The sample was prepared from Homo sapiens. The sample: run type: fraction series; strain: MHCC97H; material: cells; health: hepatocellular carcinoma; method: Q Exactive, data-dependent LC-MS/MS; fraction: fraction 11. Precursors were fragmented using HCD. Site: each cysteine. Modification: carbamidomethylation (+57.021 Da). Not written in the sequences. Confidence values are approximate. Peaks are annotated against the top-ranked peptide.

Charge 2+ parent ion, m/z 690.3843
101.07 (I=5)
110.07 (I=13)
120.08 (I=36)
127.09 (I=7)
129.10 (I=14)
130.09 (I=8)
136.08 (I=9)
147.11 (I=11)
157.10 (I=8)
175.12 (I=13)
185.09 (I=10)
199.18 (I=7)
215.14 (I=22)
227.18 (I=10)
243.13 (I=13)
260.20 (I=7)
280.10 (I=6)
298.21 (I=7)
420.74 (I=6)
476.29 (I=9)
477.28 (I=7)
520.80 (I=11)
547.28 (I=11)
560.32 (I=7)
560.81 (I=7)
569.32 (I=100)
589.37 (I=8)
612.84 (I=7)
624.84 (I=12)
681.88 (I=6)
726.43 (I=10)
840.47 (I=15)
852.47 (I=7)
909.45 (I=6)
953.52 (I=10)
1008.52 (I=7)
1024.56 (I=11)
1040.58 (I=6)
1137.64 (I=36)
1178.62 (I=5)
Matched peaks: 175.12 is y1, 476.29 is y4, 589.37 is y5, 726.43 is y6, 840.47 is y7, 420.74 is y7++, 477.28 is y8++, 1040.58 is y9, 520.80 is y9++, 1137.64 is y10, 569.32 is y10++, 243.13 is b2, 560.32 is y10-H2O++, 560.81 is y10-NH3++, 624.84 is y11-H2O++, 215.14 is a2, 681.88 is p-NH3++, 157.10 is int(PS-CO), 185.09 is int(PS), 199.18 is int(IL-CO), 227.18 is int(IL), 110.07 is H immonium
Possible identities: {"IEPSINHILSTR": 0.99}
PTMs: none; Formula: C60H102N18O19; Calculated mass: 1378.7569 Da; Intensity explained: 66%; Protein: Mitotic checkpoint serine/threonine-protein kinase BUB1 beta (BUB1B, O60566); Position in protein: 358-369; Neutral mass: 1378.754 Da; Residues the ladder does not order: I1-E2, L9-T11